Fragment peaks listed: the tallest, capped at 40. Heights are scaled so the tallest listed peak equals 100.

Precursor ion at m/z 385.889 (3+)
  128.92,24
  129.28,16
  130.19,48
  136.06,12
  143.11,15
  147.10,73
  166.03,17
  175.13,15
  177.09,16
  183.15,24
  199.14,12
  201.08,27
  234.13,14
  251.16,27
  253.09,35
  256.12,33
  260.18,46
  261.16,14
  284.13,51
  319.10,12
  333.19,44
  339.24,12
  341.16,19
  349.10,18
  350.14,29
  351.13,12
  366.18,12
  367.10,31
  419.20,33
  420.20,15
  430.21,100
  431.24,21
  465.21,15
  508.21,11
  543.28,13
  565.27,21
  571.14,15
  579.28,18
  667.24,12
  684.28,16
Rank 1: VIHDNFGIIK
How sure: 99%
Alternatives: none
Chemical formula: C54H86N14O14; Calculated monoisotopic mass: 1154.6448 Da; Intensity explained: 30%; Cleavages seen: 6 of 9; Protein match: Glyceraldehyde-3-phosphate dehydrogenase (Tery_4030, Q10XH6); Protein's organism: Trichodesmium erythraeum; Precursor neutral mass: 1154.645 Da; Residues the ladder does not order: V1-H3, G7-I8
Fragment annotation:
ion	m/z
y1+	147.10
y2+	260.18
y4+	430.21
b3+	350.14
b4+	465.21
b5+	579.28
y4+ M+1	431.24

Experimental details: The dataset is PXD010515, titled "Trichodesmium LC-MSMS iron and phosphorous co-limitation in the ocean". Sample species: Trichodesmium erythraeum IMS101. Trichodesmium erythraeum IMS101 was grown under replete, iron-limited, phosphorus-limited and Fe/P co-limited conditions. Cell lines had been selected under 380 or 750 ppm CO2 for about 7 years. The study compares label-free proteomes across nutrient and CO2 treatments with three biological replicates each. The sample: strain: IMS101. The enzyme used for digestion was trypsin. Instrument of acquisition: Orbitrap Fusion. MS2 resolution: low (0.5 m/z tolerance).